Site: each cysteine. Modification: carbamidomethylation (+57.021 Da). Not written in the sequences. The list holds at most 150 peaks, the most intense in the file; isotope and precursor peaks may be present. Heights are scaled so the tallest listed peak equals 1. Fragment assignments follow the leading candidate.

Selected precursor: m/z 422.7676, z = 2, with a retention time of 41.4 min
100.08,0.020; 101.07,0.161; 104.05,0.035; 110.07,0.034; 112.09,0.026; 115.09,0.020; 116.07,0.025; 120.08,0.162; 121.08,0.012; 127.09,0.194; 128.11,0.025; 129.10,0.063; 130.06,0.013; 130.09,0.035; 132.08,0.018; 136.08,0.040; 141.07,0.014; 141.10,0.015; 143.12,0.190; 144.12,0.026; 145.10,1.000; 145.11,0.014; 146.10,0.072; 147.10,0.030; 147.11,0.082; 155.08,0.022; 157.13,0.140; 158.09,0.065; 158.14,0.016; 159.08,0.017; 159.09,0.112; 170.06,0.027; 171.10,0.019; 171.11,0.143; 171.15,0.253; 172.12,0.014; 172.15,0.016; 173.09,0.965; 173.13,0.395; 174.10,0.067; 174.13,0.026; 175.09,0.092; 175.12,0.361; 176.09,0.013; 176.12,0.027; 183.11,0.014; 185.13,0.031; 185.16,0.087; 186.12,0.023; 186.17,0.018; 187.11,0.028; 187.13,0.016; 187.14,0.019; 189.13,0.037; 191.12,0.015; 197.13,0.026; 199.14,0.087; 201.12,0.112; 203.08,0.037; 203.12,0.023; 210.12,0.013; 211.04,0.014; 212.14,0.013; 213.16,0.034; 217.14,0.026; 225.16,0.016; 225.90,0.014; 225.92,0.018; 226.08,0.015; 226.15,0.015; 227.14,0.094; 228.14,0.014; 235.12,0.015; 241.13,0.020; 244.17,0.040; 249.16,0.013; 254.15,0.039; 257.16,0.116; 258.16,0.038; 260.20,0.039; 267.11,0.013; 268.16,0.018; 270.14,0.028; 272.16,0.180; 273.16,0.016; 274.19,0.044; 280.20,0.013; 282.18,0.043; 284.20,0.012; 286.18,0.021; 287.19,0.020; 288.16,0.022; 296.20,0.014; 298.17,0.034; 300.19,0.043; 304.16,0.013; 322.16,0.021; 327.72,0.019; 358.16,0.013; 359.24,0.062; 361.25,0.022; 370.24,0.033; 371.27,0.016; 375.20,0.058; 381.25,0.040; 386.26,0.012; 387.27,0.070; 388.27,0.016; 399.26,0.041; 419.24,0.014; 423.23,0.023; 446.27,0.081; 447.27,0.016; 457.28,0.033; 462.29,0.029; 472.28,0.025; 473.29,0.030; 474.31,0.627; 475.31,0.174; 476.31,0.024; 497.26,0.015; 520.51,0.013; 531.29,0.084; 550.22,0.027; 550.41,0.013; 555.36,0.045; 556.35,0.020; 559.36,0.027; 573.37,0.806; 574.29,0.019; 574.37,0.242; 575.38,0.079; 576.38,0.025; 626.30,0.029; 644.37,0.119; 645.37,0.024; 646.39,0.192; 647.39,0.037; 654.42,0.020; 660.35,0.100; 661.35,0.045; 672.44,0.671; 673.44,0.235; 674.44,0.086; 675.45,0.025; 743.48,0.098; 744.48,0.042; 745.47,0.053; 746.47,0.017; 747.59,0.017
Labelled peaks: 175.12 [y_1] | 274.19 [y_2] | 387.27 [y_3] | 474.31 [y_4] | 573.37 [y_5] | 287.19 [y_5²⁺] | 672.44 [y_6] | 743.48 [y_7] | 173.09 [b_2] | 272.16 [b_3] | 158.09 [y_1-NH3] | 257.16 [y_2-NH3] | 370.24 [y_3-NH3] | 457.28 [y_4-NH3] | 555.36 [y_5-H2O] | 556.35 [y_5-NH3] | 654.42 [y_6-H2O] | 327.72 [y_6-H2O²⁺] | 155.08 [b_2-H2O] | 254.15 [b_3-H2O] | 145.10 [a_2] | 244.17 [a_3] | 143.12 [int. AV-CO] | 171.11 [int. AV] | 171.15 [int. VV-CO] | 173.13 [int. SL-CO] | 183.11 [int. SL-H2O] | 185.16 [int. LV-CO] | 187.11 [int. VS] | 199.14 [int. VV] | 201.12 [int. SL] | 213.16 [int. LV] | 268.16 [int. VVS-H2O] | 282.18 [int. VSL-H2O] | 286.18 [int. VVS] | 300.19 [int. VSL] | 399.26 [int. VVSL] | 112.09 [imm(R-NH3)] | 144.12 [int. AV-CO+i] | 146.10 [a_2+i] | 172.12 [int. AV+i] | 172.15 [int. VV-CO+i] | 174.10 [b_2+i] | 174.13 [int. SL-CO+i] | 176.12 [y_1+i] | 186.17 [int. LV-CO+i] | 258.16 [y_2-NH3+i] | 273.16 [b_3+i] | 388.27 [y_3+i] | 475.31 [y_4+i] | 476.31 [y_4+2i] | 574.37 [y_5+i] | 575.38 [y_5+2i] | 576.38 [y_5+3i] | 673.44 [y_6+i] | 674.44 [y_6+2i] | 675.45 [y_6+3i] | 744.48 [y_7+i]
Proposed peptides:
- TAVVSLVR (confidence 0.99)
Mods: none | Elemental formula: C37H69N11O11 | Calculated mass: 843.5178 Da | Precursor mass error: +3.4 ppm | Bonds covered: 7 of 7 | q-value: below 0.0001 | Precursor neutral mass: 843.521 Da | Order not shown by the fragments: none

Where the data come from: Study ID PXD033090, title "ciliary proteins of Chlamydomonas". The specimen is from Chlamydomonas reinhardtii. Sample conditions: strain: 21gr (CC-1690, mt+); genotype: wild type; material: cilia. The peptides come from proteins digested with trypsin. Instrument: Q Exactive HF; fragmentation: HCD.